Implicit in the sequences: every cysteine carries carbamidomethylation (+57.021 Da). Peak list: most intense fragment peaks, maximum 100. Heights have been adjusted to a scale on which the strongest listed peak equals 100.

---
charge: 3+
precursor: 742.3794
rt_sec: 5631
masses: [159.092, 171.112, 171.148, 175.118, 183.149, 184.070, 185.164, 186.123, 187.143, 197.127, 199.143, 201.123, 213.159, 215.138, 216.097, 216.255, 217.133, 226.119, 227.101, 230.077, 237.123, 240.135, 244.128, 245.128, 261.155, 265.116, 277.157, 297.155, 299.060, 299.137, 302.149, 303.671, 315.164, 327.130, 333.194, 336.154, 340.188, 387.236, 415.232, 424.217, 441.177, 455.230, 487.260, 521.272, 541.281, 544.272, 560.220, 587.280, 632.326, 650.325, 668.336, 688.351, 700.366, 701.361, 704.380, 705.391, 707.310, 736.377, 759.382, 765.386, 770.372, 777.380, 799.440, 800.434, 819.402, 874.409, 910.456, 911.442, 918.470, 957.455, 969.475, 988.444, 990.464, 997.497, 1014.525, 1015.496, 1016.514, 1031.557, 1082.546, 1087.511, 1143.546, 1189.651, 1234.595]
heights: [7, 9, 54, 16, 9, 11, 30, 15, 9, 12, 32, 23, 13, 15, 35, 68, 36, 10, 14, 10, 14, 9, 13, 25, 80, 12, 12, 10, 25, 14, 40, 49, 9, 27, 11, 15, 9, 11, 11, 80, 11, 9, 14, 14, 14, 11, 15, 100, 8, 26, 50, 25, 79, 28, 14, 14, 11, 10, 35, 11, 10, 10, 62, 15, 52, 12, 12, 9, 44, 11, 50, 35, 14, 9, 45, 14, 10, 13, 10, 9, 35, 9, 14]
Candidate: GKTYAFPFGIESQVLYYNK (99%)
Calculated mass: 2224.1205 Da | Cleavages seen: 12 of 18 | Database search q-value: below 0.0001 | From protein: Maltose/maltodextrin ABC transporter, sugar-binding protein MalX (malX, Q8DT28) | Taxon: Streptococcus mutans | Order not fixed by the main ion series: G1-K2, T3-A5, F8-G9, S12-Q13, N18-K19
Fragment ions:
186.123 b(2)
244.128 y(2)-NH3
261.155 y(2)
297.155 internal-SQV-H2O
302.149 internal-PFG
315.164 internal-SQV
336.154 internal-TYA
415.232 internal-PFGI
424.217 y(3)
441.177 internal-YYN
521.272 b(5)
544.272 internal-PFGIE
587.280 y(4)
650.325 b(6)-H2O
668.336 b(6)
700.366 y(5)
736.377 precursor-H2O³⁺
765.386 b(7)
799.440 y(6)
910.456 y(7)-NH3
969.475 b(9)
997.497 y(8)-NH3
1014.525 y(8)
1082.546 b(10)
1143.546 y(9)
Probably mixed in: VVAGGTYFNESALVDSEEVIK (3+, m/z 743.05): b(2) 199.143, y(6) 704.380, y(7) 819.402, y(8) 918.470, y(9) 1031.557

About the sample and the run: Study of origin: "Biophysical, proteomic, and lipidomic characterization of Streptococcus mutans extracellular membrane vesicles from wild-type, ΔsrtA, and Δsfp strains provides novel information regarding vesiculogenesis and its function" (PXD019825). Source organism: Streptococcus mutans serotype C. The sample: material: cytoplasmic membrane; medium: Terleckyj defined medium; genotype: wild type. Digestion: trypsin. Acquisition instrument: Q Exactive HF.